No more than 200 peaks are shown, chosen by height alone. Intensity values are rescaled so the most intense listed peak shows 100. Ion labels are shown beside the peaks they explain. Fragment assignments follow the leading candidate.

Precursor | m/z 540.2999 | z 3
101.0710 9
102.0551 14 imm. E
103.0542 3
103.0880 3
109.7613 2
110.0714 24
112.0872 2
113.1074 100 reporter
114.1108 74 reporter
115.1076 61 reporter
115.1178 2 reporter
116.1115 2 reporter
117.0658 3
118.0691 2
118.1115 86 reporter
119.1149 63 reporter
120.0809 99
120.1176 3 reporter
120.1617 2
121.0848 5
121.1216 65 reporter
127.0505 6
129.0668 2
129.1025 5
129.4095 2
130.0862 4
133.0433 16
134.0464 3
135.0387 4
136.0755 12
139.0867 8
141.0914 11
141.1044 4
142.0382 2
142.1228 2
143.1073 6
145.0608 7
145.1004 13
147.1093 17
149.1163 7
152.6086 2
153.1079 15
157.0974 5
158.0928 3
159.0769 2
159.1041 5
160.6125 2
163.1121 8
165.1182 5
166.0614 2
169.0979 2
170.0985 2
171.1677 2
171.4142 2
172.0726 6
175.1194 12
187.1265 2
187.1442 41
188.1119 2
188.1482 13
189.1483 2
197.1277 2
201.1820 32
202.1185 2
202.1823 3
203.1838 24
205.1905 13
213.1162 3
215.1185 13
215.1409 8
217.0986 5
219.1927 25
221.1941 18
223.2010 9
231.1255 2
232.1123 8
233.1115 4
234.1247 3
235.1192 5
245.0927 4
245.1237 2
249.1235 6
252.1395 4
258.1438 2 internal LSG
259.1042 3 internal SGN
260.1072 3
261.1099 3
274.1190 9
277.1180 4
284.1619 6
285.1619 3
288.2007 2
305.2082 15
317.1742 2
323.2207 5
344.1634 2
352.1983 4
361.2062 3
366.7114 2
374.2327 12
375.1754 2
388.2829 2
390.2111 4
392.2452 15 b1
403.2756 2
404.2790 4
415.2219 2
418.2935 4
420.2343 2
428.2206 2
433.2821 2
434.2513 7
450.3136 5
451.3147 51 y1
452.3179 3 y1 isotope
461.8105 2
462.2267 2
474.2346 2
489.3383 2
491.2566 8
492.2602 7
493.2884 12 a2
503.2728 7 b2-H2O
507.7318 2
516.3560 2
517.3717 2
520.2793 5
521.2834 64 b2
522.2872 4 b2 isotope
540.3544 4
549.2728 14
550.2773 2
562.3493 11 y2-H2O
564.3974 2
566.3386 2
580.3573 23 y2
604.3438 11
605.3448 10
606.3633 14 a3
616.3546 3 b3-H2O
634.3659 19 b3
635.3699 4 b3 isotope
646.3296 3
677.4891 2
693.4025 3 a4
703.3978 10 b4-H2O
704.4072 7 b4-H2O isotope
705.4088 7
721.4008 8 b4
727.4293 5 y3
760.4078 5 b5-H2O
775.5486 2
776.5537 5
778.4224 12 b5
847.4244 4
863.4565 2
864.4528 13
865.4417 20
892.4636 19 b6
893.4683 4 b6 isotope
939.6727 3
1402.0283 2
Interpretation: (itraq8)-SELSGNFEK(itraq8)
Reliability: almost certain
Other candidates: none
PTMs: an iTRAQ 8-plex tag on the N-terminus and an iTRAQ 8-plex tag on K9; Elemental formula: C57[13C]14H115N17[15N]2O23; Calculated mass: 1617.8824 Da; Error: -2.8 ppm; Matched intensity: 47%; Bond coverage: 8 of 8; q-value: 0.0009

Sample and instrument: Sample source (organism): Capra hircus. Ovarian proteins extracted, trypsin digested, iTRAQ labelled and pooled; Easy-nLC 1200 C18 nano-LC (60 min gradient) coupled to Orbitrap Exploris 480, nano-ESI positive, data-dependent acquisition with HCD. Recorded for this sample: strain: Anhui white goat; material: ovary; itraq mix: prepubertal and pubertal ovaries. The protease used was trypsin.